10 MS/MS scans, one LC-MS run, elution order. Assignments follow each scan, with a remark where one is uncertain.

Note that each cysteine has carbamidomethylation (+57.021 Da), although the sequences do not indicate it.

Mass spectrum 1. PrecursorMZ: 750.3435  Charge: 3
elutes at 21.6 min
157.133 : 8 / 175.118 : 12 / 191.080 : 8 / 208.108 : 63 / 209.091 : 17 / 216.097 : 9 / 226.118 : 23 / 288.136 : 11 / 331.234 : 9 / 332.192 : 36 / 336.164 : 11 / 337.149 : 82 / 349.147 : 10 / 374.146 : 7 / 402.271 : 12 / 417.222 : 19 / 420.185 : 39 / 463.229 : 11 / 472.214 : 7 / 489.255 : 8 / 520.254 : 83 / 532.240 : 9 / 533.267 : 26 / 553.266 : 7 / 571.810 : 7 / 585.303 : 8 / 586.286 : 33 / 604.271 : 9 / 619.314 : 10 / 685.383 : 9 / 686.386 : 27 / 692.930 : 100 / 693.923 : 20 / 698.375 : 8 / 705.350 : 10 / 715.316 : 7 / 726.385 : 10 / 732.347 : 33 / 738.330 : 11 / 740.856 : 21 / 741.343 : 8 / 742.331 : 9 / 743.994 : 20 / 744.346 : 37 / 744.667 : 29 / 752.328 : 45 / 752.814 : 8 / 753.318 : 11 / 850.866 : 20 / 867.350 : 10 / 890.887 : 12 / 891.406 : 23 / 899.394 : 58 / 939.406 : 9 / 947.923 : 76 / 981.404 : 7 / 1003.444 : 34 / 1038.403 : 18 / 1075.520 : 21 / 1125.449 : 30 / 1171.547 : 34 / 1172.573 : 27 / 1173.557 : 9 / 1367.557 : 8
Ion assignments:
337.149 → b3-NH3
947.923 → y17++
208.108 → b2-H2O
899.394 → y16++
752.328 → y6
744.346 → p-NH3+++
1003.444 → y18-NH3++
1125.449 → y10
226.118 → b2
850.866 → y15++
743.994 → p-H2O+++
417.222 → y3
1038.403 → y9
209.091 → b2-NH3
175.118 → y1
890.887 → y16-NH3++
336.164 → b3-H2O
753.318 → y13++ iso1
726.385 → b7-H2O
867.350 → y7
532.240 → y4
216.097 → internal QS
939.406 → y17-NH3++
489.255 → b9-H2O++
1367.557 → y12
752.814 → y13++
981.404 → y8
Possible peptides:
  QPQPPPVHNQSGNDGYDQNR at M+1 (confidence 99%)
Theoretical neutral mass: 2247.0053 Da
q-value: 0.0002
Residues the ladder does not order: Q1-P2, P6-V7, N9-Q10, G15-Y16, Q18-N19

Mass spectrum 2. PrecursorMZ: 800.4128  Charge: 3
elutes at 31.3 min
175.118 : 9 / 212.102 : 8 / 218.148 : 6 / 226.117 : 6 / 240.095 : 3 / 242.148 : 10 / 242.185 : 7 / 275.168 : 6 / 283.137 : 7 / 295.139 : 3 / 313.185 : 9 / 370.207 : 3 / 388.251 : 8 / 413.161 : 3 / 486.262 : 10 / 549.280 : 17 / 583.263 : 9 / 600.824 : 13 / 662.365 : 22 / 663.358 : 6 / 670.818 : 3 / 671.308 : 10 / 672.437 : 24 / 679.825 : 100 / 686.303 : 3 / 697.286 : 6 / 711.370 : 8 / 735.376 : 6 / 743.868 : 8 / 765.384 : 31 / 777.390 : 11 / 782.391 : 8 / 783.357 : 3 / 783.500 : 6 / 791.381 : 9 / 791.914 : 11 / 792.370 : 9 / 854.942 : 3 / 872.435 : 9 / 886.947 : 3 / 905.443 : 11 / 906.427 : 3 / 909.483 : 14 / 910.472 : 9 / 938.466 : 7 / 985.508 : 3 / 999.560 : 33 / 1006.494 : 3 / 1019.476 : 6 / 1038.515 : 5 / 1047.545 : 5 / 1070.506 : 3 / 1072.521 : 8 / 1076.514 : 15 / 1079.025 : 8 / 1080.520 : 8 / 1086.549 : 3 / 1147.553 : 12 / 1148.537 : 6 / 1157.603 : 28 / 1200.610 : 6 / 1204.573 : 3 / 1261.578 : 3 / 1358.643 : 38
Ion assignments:
909.483 → y8
600.824 → y10++
486.262 → y4
242.148 → b2
1072.521 → y9
1079.025 → y18++
711.370 → y6
1200.610 → y10
886.947 → y15++
1006.494 → y17-NH3++
1070.506 → y18-NH3++
370.207 → b3
854.942 → y15-CH4SO++
Possible peptides:
  IQQQQSQM[+15.9949]PIKYPTPQPQNK at M+1 (confidence 85%)
Theoretical neutral mass: 2397.2111 Da
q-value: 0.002
Residues the ladder does not order: I1-Q2, S6-I10, P13-T14, P15-Q16, P17-K20

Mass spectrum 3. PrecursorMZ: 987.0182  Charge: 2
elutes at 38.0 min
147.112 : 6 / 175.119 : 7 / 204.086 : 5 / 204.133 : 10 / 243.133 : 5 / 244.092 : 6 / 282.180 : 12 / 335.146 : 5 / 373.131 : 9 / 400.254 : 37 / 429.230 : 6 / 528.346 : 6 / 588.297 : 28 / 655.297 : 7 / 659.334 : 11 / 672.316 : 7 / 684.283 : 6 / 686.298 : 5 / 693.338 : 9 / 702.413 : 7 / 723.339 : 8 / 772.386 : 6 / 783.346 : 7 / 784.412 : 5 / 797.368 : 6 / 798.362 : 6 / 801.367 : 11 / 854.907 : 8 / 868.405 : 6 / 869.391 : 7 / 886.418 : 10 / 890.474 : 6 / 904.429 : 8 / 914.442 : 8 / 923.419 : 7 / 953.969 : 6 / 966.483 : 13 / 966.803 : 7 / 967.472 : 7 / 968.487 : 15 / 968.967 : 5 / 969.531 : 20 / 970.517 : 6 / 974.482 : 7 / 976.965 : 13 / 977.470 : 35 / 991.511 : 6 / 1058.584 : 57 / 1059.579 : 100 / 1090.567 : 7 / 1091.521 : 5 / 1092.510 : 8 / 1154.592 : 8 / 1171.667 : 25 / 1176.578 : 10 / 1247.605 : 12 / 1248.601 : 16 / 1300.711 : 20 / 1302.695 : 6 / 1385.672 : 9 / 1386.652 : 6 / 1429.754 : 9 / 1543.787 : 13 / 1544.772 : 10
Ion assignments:
1059.579 → y11 iso1
1058.584 → y11
400.254 → y4
588.297 → internal PSTSSK
1171.667 → y12
1300.711 → y13
969.531 → y10-H2O
1543.787 → y15
282.180 → b3-H2O
801.367 → b7
204.133 → y2
1429.754 → y14
914.442 → b8
967.472 → b9-H2O
783.346 → b7-H2O
672.316 → b6
702.413 → y7
655.297 → b6-NH3
970.517 → y10-NH3
528.346 → y5
147.112 → y1
429.230 → b4
Possible peptides:
  VSIENEELAPSTSSKPVGK at M+1 (confidence 99%)
Theoretical neutral mass: 1971.0161 Da
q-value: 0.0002
Residues the ladder does not order: V1-E4, A9-T12, P16-V17

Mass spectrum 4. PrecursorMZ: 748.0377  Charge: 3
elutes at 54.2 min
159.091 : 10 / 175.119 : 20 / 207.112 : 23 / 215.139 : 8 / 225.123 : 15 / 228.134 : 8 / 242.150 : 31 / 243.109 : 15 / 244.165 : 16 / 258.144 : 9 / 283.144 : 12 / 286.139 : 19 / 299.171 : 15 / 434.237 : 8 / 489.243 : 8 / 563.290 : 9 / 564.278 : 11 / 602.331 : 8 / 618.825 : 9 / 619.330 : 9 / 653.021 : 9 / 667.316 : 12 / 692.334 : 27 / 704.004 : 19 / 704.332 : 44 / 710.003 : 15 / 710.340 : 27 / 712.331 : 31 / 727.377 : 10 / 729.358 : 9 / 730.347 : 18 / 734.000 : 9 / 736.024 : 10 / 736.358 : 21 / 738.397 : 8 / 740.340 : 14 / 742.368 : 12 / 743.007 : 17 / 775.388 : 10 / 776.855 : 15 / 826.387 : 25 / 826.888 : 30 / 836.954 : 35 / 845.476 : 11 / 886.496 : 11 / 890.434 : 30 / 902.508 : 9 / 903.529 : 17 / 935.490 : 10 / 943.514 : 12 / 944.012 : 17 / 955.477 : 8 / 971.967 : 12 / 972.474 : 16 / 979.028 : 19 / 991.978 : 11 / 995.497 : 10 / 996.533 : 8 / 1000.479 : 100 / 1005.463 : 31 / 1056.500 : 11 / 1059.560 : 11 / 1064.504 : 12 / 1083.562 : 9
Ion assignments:
1000.479 → y16++
712.331 → y11++
242.150 → b2
1005.463 → y8
826.888 → y13++ iso1
890.434 → b15++
692.334 → y5
710.340 → y17+++ iso1
826.387 → y13++
175.119 → y1
972.474 → y15++ iso1
776.855 → y12++
710.003 → y17+++
225.123 → b2-NH3
299.171 → b3
971.967 → y15++
667.316 → y16+++
1064.504 → y17++
775.388 → b13++
159.091 → immonium W
619.330 → b10++ iso1
563.290 → y4
618.825 → b10++
Possible peptides:
  IQGYKVEFRDPTDETTWR at M+1 (confidence 99%)
Theoretical neutral mass: 2240.0862 Da
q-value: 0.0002
Residues the ladder does not order: Y4-K5, F8-D10, P11-D13, T16-W17

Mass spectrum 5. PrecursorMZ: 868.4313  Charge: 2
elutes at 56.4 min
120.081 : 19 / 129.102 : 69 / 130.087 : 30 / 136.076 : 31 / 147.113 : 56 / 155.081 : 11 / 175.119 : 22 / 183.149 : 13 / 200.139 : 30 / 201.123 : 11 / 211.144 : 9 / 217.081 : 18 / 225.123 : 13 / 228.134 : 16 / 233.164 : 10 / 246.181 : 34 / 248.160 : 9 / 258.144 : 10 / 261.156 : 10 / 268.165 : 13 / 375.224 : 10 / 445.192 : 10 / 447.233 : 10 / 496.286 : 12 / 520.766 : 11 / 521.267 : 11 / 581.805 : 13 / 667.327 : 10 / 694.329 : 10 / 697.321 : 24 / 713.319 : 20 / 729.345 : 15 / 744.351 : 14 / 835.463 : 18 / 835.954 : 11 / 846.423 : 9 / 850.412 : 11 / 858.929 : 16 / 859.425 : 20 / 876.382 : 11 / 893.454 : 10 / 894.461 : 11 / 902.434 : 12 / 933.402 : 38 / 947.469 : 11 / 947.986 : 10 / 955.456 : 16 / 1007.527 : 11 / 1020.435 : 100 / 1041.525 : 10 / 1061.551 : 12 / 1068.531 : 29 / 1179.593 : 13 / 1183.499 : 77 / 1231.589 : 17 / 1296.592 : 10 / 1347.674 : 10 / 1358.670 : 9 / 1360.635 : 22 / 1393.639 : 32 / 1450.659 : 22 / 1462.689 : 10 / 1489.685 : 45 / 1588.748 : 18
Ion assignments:
129.102 → y1-H2O
147.113 → y1
136.076 → immonium Y
130.087 → y1-NH3
120.081 → immonium F
496.286 → b4
521.267 → b8++ iso1
520.766 → b8++
894.461 → b7 iso1
447.233 → b7++
694.329 → y5
667.327 → y10-H2O++
893.454 → b7
248.160 → y2
Possible peptides:
  REPLPYHFWMETK at M+2 (confidence 70%)

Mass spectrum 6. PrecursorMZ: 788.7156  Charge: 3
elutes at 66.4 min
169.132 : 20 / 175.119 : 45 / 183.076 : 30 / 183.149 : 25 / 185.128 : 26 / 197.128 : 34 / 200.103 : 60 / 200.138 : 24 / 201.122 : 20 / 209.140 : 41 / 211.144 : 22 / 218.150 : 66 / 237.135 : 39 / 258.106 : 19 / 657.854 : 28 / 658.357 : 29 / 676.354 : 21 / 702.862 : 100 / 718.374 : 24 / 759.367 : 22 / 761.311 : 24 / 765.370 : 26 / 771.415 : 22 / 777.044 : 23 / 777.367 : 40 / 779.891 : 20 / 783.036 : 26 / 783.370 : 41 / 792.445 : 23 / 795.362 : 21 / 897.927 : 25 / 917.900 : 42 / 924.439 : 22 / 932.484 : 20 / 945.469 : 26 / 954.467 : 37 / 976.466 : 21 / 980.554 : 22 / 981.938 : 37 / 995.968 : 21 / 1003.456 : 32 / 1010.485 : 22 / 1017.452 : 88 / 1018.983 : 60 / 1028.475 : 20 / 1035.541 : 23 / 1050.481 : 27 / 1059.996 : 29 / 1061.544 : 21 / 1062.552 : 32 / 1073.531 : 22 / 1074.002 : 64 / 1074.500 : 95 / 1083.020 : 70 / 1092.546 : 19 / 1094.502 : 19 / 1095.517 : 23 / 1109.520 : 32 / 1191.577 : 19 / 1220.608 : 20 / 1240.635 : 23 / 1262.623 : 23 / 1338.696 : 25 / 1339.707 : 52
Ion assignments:
1074.500 → y19-NH3++
1017.452 → b18++
1083.020 → y19++
218.150 → y2
1074.002 → b19++
1018.983 → y18++
200.103 → b2
917.900 → b16++
783.370 → p-NH3+++ iso1
981.938 → b17++
954.467 → y17++
1109.520 → b20++
183.076 → b2-NH3
658.357 → y12++ iso1
657.854 → y12++
185.128 → internal LA
783.036 → p-NH3+++
945.469 → y17-H2O++
897.927 → y16++
200.138 → y2-H2O
1010.485 → y18-NH3++
201.122 → y2-NH3
258.106 → internal QE
Possible peptides:
  AQQELEEAEERADLAEQAIAK plus a sodium ion in place of a proton (+21.982 Da), site not determined (confidence 90%)

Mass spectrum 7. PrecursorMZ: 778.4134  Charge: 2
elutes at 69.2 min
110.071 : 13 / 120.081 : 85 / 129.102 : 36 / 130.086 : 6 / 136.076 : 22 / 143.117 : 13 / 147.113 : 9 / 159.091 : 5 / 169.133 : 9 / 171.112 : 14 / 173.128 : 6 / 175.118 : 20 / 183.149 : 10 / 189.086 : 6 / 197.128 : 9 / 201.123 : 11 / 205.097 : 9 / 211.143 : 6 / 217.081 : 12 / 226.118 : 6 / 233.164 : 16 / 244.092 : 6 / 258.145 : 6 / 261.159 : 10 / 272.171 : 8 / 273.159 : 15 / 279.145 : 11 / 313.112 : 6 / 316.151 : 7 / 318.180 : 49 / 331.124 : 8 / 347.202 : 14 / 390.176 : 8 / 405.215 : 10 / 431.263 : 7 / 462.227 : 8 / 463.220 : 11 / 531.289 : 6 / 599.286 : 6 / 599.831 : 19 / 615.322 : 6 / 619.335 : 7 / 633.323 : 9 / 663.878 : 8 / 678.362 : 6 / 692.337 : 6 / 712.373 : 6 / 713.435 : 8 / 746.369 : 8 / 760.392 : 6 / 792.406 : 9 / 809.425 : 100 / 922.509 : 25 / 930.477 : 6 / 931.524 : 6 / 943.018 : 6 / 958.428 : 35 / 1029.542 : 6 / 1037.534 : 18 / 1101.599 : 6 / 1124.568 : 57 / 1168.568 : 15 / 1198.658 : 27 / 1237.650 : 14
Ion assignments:
809.425 → y7
120.081 → immonium F
1124.568 → y10
318.180 → b3
922.509 → y8
175.118 → y1
1037.534 → y9
233.164 → internal LF-CO
1237.650 → y11
347.202 → y3
171.112 → b2
110.071 → immonium H
143.117 → a2
201.123 → internal IS
463.220 → internal FISD
405.215 → y7++
261.159 → internal LF
183.149 → internal IP-CO
633.323 → b6
792.406 → y7-NH3
462.227 → y4
431.263 → b4
619.335 → y11++
316.151 → internal ISD
599.286 → y5
173.128 → internal IS-CO
211.143 → internal IP
712.373 → y6
Possible peptides:
  GLFISDIPLHDATR at M+1 (confidence 99%)
Theoretical neutral mass: 1553.8202 Da
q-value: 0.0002
Residues the ladder does not order: G1-L2, A12-T13

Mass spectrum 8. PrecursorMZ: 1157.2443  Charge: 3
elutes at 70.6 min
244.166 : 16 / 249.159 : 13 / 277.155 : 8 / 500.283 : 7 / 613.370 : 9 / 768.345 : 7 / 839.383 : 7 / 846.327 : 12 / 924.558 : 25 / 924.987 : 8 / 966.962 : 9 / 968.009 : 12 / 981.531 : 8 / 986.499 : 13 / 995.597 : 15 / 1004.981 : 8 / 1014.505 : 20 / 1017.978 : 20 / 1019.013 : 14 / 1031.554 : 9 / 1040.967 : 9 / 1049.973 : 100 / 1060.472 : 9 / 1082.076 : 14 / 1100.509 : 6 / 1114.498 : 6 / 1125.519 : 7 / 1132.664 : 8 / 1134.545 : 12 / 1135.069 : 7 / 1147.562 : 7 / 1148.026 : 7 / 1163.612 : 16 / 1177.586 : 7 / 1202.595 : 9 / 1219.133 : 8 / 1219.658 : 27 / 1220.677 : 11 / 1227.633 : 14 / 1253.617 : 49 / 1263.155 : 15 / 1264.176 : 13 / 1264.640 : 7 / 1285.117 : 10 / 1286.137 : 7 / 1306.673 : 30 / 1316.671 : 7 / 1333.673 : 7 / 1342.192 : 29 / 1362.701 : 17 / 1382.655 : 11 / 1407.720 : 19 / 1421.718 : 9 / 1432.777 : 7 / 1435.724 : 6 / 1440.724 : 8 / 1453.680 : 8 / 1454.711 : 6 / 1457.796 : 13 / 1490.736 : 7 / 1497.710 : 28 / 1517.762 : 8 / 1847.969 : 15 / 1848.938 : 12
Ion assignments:
1306.673 → y24++
1342.192 → y25++
924.558 → y8
1407.720 → y26++
1163.612 → y21++
244.166 → y2
1263.155 → y23++
995.597 → y9
1847.969 → y17
1082.076 → y20++
1227.633 → y22++
249.159 → a2
613.370 → y5
1031.554 → y19++
1517.762 → y28++
277.155 → b2
1132.664 → y10
1219.133 → y22-NH3++
1125.519 → b11-H2O
1432.777 → y13
768.345 → b7-H2O
500.283 → y4
839.383 → b8-H2O
1333.673 → y25-NH3++
Possible peptides:
  LYGTGYMASAQYTTISEQANVSHAPTIIQQPK at M+1 (confidence 99%)
Theoretical neutral mass: 3467.7031 Da
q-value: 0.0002
Residues the ladder does not order: L1-Y2, G3-T4, G5-Y6, T14-I15, S16-A19, N20-S22, P25-I27, P31-K32

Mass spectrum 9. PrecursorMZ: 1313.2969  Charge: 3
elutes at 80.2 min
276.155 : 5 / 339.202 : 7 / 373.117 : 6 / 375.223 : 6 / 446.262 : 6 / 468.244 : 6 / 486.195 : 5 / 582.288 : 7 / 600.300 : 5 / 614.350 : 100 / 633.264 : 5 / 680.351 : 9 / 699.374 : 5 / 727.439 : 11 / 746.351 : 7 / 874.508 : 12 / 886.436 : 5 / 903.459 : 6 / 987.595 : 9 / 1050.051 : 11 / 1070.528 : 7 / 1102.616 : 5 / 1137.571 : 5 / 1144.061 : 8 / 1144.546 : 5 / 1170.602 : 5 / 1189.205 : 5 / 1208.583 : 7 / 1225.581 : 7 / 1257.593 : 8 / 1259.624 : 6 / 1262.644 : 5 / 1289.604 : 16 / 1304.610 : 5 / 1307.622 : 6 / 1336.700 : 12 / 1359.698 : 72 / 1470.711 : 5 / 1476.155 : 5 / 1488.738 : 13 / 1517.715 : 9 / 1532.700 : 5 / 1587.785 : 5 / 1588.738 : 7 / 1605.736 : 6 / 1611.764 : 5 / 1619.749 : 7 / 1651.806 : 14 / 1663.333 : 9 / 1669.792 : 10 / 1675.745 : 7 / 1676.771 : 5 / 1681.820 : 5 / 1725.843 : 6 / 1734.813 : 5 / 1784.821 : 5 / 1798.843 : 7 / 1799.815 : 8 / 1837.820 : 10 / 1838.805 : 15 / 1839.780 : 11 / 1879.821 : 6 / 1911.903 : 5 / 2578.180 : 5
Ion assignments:
614.350 → y6
1359.698 → y12
1289.604 → b23++
1651.806 → y14
1488.738 → y13
1336.700 → b13
874.508 → y8
727.439 → y7
680.351 → y12++
987.595 → y9
1517.715 → y26++
339.202 → internal PAAV
1619.749 → y28++
746.351 → internal PCDIFI
582.288 → b6-H2O
1798.843 → y15
375.223 → y3
468.244 → internal PAAVE
1725.843 → b16
903.459 → b9
1605.736 → b28++
373.117 → internal PCD
446.262 → y4
1137.571 → b11
1470.711 → y13-H2O
699.374 → b7
276.155 → y2
1911.903 → b18
1262.644 → y11
600.300 → b6
1102.616 → y10
2578.180 → b23
886.436 → b9-NH3
Possible peptides:
  LDNGSIVGFPHAKPYEGENLM[+15.9949]YEPCDIFIPAAVEK at M+1 (confidence 95%)
Theoretical neutral mass: 3935.8750 Da
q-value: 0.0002
Residues the ladder does not order: L1-I6, G8-F9, P10-H11, A12-K13, P14-E16, G17-E18, N19-L20, P30-A31, E34-K35

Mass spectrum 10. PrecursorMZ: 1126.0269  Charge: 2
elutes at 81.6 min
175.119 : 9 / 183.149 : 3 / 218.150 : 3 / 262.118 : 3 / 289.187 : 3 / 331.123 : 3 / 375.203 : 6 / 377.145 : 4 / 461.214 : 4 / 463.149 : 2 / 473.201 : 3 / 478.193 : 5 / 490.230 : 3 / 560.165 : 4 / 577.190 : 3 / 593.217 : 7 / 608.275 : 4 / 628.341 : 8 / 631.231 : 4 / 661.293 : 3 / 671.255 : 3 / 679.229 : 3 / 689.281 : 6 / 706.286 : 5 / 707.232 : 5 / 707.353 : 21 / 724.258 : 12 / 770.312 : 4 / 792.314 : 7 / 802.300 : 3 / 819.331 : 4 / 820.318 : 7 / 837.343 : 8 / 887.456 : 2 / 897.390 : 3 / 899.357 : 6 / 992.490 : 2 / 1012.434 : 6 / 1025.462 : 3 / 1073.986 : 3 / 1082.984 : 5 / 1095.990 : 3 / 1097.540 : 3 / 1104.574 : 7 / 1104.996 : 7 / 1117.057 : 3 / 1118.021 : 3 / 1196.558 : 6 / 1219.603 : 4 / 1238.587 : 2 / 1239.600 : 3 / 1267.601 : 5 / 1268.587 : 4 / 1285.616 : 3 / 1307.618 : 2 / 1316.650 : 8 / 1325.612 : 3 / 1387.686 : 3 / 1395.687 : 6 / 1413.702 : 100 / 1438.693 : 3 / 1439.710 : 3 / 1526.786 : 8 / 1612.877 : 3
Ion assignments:
1413.702 → y14
707.353 → y14++
724.258 → b6
1526.786 → y15
837.343 → b7
1316.650 → y13
820.318 → b7-NH3
1104.574 → y11
1395.687 → y14-H2O
375.203 → internal NFL
707.232 → b6-NH3
478.193 → internal TDNF
1219.603 → y12
560.165 → b5-NH3
377.145 → internal DNF
819.331 → b7-H2O
577.190 → b5
262.118 → internal NF
331.123 → internal TDN
289.187 → y3
490.230 → internal DNFL
218.150 → y2
463.149 → b4
Possible peptides:
  MDTDNFLPPDSCGGVELLAAK at M+1 (confidence 90%)
Theoretical neutral mass: 2249.0344 Da
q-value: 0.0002
Residues the ladder does not order: M1-D4, S11-L18, A20-K21

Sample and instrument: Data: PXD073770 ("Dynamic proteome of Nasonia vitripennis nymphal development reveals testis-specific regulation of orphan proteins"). The sample under study is from Nasonia vitripennis. The proteins had been digested by trypsin. Spectrometer: Q Exactive HF.